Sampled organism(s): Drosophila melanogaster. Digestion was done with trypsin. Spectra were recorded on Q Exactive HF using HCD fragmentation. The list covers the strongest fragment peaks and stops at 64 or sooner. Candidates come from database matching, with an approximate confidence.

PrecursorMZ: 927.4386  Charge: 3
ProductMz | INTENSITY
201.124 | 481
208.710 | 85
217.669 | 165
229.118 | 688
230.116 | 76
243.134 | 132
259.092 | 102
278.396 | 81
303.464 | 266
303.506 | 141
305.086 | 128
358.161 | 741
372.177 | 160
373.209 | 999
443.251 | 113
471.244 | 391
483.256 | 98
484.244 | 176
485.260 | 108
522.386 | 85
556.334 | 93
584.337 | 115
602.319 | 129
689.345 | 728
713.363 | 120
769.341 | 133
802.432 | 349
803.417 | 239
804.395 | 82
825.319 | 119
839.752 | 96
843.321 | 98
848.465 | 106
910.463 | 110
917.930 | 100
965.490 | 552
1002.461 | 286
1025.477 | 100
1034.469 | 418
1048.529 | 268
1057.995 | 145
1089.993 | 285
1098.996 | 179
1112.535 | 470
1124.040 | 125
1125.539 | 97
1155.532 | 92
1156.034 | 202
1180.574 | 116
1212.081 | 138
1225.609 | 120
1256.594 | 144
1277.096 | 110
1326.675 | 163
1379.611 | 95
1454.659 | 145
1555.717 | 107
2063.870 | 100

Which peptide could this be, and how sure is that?
1. VEELIEPSHSDAM(+15.99)TLM(+15.99)YLSTQPEK (almost certain)

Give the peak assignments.
373.209 [y3], 358.161 [b3], 689.345 [y6], 229.118 [b2], 965.490 [y8], 201.124 [a2], 1112.535 [y9], 1034.469 [y18++], 471.244 [b4], 802.432 [y7], 1089.993 [b19++], 1048.529 [y9-CH4SO], 1156.034 [y20++ iso1], 1098.996 [y19++], 484.244 [y4-NH3], 1326.675 [y11], 372.177 [int. EEL], 1454.659 [b13], 1212.081 [y21++], 769.341 [b14-H2O++], 243.134 [int. EL], 602.319 [y5], 713.363 [b6], 1225.609 [y10], 584.337 [b5], 443.251 [a4], 485.260 [int. EELI], 1555.717 [b14], 259.092 [int. EE], 1025.477 [y18-H2O++], 483.256 [y8++], 556.334 [a5], 1155.532 [y20++], 230.116 [int. TQ]

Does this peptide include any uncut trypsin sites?
Zero missed sites.

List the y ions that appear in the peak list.
y3, y5, y6, y7, y8, y9, y10, y11, y18, y19, y20 and y21.

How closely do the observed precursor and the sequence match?
The theoretical value, m/z 927.4383, yields a relative error of +0.3 ppm.

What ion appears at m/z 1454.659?
m/z 1454.659 is b13: the first 13 residues (VEELIEPSHSDAM), charge 1+.